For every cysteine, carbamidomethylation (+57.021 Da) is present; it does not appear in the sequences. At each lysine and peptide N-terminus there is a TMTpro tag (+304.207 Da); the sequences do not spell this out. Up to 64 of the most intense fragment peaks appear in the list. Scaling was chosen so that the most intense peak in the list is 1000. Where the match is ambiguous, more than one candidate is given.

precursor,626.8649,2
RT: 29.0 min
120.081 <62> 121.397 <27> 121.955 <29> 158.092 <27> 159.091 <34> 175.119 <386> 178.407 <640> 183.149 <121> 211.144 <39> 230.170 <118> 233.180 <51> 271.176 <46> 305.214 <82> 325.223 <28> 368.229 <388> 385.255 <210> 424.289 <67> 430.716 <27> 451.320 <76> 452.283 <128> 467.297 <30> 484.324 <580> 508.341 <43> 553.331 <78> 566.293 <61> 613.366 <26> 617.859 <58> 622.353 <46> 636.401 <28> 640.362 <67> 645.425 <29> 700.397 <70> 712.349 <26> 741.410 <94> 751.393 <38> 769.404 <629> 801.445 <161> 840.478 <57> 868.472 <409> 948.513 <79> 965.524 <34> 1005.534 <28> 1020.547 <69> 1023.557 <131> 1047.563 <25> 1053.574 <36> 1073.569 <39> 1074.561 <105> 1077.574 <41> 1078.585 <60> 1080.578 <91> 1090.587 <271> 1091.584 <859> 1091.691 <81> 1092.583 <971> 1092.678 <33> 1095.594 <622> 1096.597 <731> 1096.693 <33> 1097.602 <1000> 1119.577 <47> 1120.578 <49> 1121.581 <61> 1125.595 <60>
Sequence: FTSEVPIR (prob. 99%)
Calculated monoisotopic mass: 1251.7148 Da
Matched intensity: 35%
Protein match: Autophagy-related protein 2 homolog B (ATG2B, Q96BY7)
Taxon: Homo sapiens
Neutral mass: 1251.715 Da
Labelled peaks: y1+ +R = 175.119, y3+ +PI = 385.255, y4+ +V = 484.324, y5+ +E = 613.366, y6+ +S = 700.397, y7+ +T = 801.445, b1+ +F = 452.283, b2+ +T = 553.331, b3+ +S = 640.362, b4+ +E = 769.404, b5+ +V = 868.472, b6+ +P = 965.524, y1-NH3+ = 158.092, y2-NH3+ = 271.176, y3-NH3+ = 368.229, y4-NH3+ = 467.297, b3-H2O+ = 622.353, b4-H2O+ = 751.393, a1+ = 424.289, a4+ = 741.410, a5+ = 840.478, parent-H2O++ = 617.859, imm. F = 120.081, whole tag = 305.214

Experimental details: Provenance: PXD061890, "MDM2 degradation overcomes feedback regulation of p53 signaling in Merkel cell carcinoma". This one is from Homo sapiens. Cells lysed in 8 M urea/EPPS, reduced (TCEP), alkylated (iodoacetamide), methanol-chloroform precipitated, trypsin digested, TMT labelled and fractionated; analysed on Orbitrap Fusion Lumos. For digestion, trypsin was used. The instrument in this experiment was Orbitrap Fusion Lumos; ions were fragmented by HCD.